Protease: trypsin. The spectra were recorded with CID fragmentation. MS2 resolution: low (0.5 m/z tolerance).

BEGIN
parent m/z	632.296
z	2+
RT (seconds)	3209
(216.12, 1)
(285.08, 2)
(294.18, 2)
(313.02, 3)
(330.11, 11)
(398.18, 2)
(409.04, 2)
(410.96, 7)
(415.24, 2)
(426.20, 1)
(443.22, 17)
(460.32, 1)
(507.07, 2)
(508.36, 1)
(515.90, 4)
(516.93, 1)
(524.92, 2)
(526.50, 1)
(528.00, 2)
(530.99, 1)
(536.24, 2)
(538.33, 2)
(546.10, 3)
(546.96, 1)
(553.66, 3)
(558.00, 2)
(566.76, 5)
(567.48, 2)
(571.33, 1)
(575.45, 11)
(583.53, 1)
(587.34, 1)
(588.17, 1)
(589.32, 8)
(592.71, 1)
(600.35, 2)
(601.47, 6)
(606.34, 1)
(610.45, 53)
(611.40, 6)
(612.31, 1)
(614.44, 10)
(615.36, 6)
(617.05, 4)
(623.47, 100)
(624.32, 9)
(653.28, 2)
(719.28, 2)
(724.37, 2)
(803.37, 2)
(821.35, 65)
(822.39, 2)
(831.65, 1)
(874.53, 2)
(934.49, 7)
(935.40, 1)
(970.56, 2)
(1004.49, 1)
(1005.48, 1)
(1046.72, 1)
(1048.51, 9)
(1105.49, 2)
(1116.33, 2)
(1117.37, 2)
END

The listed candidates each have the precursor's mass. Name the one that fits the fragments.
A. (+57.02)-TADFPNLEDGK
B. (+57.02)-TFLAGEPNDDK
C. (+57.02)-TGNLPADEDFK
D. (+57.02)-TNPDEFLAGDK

Answer: C

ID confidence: very likely, 85%
Peak labels: 313.02: b3-NH3+, 330.11: b3+, 415.24: a4+, 443.22: b4+, 515.90: y9-H2O++, 538.33: y4+, 623.47: prec-H2O++, 653.28: y5+, 821.35: y7+, 822.39: y7+ 13C, 934.49: y8+, 935.40: y8+ 13C, 1048.51: y9+